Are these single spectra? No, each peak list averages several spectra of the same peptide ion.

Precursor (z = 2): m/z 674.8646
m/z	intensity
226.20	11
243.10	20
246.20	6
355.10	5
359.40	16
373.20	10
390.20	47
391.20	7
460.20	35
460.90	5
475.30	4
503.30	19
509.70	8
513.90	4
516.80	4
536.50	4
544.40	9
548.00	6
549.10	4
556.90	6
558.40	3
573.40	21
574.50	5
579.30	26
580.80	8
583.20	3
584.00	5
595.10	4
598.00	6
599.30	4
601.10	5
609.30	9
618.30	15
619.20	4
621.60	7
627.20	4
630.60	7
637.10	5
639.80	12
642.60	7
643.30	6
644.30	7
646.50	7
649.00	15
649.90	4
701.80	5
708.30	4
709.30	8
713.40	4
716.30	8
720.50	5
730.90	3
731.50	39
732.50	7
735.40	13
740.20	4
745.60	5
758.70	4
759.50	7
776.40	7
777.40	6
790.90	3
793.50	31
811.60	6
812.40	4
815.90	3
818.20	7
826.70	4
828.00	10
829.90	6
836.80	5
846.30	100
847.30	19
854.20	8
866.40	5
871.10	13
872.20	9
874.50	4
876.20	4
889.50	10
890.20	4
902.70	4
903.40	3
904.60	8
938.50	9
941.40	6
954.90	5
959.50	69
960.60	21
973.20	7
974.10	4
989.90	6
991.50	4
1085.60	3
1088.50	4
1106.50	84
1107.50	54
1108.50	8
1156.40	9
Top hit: NQFLDASLTLAR
ID confidence: very strong, 99%
Runners-up: none close
Chemical formula: C59H97N17O19
Calculated monoisotopic mass: 1347.7147 Da
Cleavages seen: 8 of 11
Organism: Escherichia coli
Fragment matches:
- 246.20: y2
- 359.40: y3
- 460.20: y4
- 573.40: y5
- 731.50: y7
- 846.30: y8
- 959.50: y9
- 1106.50: y10
- 243.10: b2
- 390.20: b3
- 503.30: b4
- 618.30: b5
- 776.40: b7
- 889.50: b8
- 713.40: y7-H2O
- 226.20: b2-NH3
- 373.20: b3-NH3
- 1085.60: b10-H2O
- 475.30: a4
- 391.20: b3 13C
- 574.50: y5 13C
- 619.20: b5 13C
- 732.50: y7 13C
- 847.30: y8 13C
- 960.60: y9 13C
- 1107.50: y10 13C

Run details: Organism(s): Escherichia coli. Fragmentation was carried out by CID. Fragment tolerance: 0.5 m/z.